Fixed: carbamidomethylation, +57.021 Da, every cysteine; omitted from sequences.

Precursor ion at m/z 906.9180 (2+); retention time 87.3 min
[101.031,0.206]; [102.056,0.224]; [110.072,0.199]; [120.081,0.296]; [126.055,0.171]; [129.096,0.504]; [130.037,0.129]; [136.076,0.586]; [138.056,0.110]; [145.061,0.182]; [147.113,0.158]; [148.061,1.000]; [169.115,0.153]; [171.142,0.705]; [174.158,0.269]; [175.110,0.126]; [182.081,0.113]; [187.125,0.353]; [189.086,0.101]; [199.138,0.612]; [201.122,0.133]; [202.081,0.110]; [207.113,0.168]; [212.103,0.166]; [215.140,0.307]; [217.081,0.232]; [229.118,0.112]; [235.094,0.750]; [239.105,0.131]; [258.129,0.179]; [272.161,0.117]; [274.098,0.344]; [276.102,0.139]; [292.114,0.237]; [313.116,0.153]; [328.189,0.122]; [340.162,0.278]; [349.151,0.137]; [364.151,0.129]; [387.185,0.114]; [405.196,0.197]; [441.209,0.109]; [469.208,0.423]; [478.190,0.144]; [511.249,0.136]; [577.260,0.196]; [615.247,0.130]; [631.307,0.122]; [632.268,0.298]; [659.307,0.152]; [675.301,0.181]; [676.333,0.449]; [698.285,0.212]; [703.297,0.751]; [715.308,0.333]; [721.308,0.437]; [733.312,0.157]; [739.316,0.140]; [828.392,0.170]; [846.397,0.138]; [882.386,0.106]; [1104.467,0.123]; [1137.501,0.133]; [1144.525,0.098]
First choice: VVESNFPNQEYTLGSE
Reliability: 0.90
Monoisotopic mass: 1811.8214 Da | Intensity explained: 42% | Protein match: Carbonic anhydrase 6 (CA6, P23280) | Protein positions: 273-288 | Taxon: Homo sapiens | Peptide ends: one end was not made by the enzyme
Fragment annotation: y1 at 148.061, y2 at 235.094, y3 at 292.114, y4 at 405.196, y10 at 1137.501, b3 at 328.189, b6 at 676.333, b10 at 1144.525, y2-18 at 217.081, y3-18 at 274.098, y4-18 at 387.185, b5-18 at 511.249, b6-17 at 659.307, int TLG at 272.161, int PNQ at 340.162, int SNF at 349.151, int PNQE at 469.208, int ESNF at 478.190, int PNQEY at 632.268, int PNQEYT at 733.312, imm E at 102.056, imm F at 120.081, imm Y at 136.076

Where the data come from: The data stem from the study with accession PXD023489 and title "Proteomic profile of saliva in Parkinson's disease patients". The sample material stems from Homo sapiens. The sample: material: saliva. For digestion, trypsin was used. These spectra were measured on Q Exactive.